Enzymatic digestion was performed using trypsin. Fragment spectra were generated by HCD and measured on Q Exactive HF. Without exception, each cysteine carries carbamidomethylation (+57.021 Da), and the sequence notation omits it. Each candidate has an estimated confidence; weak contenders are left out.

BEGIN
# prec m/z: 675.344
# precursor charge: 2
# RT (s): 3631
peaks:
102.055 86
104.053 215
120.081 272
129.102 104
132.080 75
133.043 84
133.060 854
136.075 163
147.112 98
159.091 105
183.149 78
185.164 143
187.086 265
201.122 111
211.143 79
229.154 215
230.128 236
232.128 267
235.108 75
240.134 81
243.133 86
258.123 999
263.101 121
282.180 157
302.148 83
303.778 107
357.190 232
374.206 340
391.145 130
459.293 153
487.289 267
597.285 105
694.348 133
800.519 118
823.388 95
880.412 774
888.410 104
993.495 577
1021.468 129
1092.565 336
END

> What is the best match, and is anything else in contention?
AWVLGEIENYR
Reliability: secure
Other possibilities: -

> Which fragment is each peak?
694.348: y5 | 823.388: y6 | 880.412: y7 | 993.495: y8 | 1092.565: y9 | 258.123: b2 | 357.190: b3 | 230.128: a2 | 243.133: internal EI | 102.055: imm(E) | 136.075: imm(Y) | 159.091: imm(W)

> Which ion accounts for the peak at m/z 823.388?
m/z 823.388, ion y6, the last 6 residues (EIENYR), charge 1+.

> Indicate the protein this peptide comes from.
Metalloendopeptidase (LOC116305783, A0A6P8J1E2, Actinia tenebrosa), residues 95 to 105.

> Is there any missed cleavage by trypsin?
The peptide contains none.